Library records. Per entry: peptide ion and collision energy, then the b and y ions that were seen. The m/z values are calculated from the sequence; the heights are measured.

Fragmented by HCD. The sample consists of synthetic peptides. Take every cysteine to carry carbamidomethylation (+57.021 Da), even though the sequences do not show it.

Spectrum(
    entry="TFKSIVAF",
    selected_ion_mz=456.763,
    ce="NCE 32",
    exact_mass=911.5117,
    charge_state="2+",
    ms2=[(166.086, 100, "y1"), (237.123, 29, "y2"), (249.123, 5, "b2"), (377.218, 2, "b3"), (464.250, 7, "b4"), (577.334, 10, "b5"), (664.403, 7, "y6"), (676.403, 11, "b6"), (747.440, 5, "b7")]
)

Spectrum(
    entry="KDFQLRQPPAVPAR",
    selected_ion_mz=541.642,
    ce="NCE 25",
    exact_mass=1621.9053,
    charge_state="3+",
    ms2=[(172.108, 2, "y3^2"), (175.119, 4, "y1"), (244.129, 5, "b2"), (343.209, 6, "y3"), (354.214, 16, "y7^2"), (394.724, 4, "b6^2"), (442.277, 2, "y4"), (458.754, 11, "b7^2"), (496.293, 7, "y9^2"), (507.280, 8, "b8^2"), (513.314, 4, "y5"), (552.835, 11, "y10^2"), (591.325, 4, "b10^2"), (610.367, 14, "y6"), (616.865, 7, "y11^2"), (632.340, 3, "b5"), (640.859, 6, "b11^2"), (690.399, 45, "y12^2"), (707.420, 10, "y7"), (724.904, 3, "b13^2"), (747.912, 100, "y13^2"), (788.441, 4, "b6"), (916.500, 7, "b7")]
)

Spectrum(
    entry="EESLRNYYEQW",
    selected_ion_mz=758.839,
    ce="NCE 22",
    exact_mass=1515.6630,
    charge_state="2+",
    ms2=[(205.097, 62, "y1"), (259.092, 9, "b2"), (333.156, 44, "y2"), (346.124, 4, "b3"), (446.712, 3, "b7^2"), (462.198, 13, "y3"), (528.243, 6, "b8^2"), (592.765, 29, "b9^2"), (615.310, 11, "b5"), (625.262, 8, "y4"), (656.794, 49, "b10^2"), (729.353, 7, "b6"), (892.416, 36, "b7"), (1055.479, 71, "b8"), (1058.469, 7, "y7"), (1171.553, 5, "y8"), (1184.522, 100, "b9"), (1258.585, 14, "y9"), (1312.580, 72, "b10")]
)

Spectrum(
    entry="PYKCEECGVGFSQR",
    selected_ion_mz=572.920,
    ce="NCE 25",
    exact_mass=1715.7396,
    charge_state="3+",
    ms2=[(175.119, 3, "y1"), (261.123, 4, "b2"), (269.143, 2, "y4^2"), (303.178, 2, "y2"), (347.188, 3, "y6^2"), (389.218, 2, "b3"), (390.210, 13, "y3"), (404.171, 4, "b6^2"), (455.714, 4, "y8^2"), (484.186, 8, "b7^2"), (512.697, 13, "b8^2"), (537.278, 14, "y4"), (562.231, 19, "b9^2"), (590.742, 3, "b10^2"), (594.299, 100, "y5"), (664.276, 2, "b11^2"), (664.772, 2, "y11^2"), (678.292, 2, "b5"), (693.368, 9, "y6"), (728.819, 13, "y12^2"), (750.389, 20, "y7"), (807.334, 5, "b6"), (810.351, 13, "y13^2"), (910.420, 5, "y8"), (967.365, 1, "b7"), (1024.386, 7, "b8"), (1039.463, 1, "y9"), (1123.455, 1, "b9"), (1328.536, 1, "y11")]
)